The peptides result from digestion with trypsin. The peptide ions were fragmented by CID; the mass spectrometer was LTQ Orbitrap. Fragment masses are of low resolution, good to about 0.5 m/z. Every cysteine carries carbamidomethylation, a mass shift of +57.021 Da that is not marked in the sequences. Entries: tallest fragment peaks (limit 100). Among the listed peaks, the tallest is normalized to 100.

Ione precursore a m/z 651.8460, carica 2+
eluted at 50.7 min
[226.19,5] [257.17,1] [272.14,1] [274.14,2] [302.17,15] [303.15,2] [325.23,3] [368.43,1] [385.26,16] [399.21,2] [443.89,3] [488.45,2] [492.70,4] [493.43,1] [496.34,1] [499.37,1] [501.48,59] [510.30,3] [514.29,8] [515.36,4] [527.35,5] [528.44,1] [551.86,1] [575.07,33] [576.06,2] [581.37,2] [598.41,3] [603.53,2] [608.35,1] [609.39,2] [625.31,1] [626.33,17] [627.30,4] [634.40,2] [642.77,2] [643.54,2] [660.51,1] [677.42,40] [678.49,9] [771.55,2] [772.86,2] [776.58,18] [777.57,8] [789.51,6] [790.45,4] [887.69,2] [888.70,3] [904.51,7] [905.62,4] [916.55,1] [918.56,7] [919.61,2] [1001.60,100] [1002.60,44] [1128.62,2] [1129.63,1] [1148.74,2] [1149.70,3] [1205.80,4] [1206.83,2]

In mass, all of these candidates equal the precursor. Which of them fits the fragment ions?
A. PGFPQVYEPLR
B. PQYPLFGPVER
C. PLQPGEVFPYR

The answer is A. Count the b and y ions that match: 18 for A, 4 for B and 4 for C.

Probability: 99%
Fragment annotation: y3 at 385.26, y4 at 514.29, y5 at 677.42, y6 at 776.58, y7 at 904.51, y8 at 1001.60, y8++ at 501.48, y9 at 1148.74, y9++ at 575.07, y10 at 1205.80, b3 at 302.17, b4 at 399.21, b5 at 527.35, b6 at 626.33, b7 at 789.51, b8 at 918.56, b10 at 1128.62, b5-NH3 at 510.30, b6-NH3 at 609.39, a6 at 598.41, y4 13C at 515.36, b5 13C at 528.44, b6 13C at 627.30, y5 13C at 678.49, y6 13C at 777.57, b7 13C at 790.45, y7 13C at 905.62, b8 13C at 919.61, y8 13C at 1002.60, b10 13C at 1129.63, y10 13C at 1206.83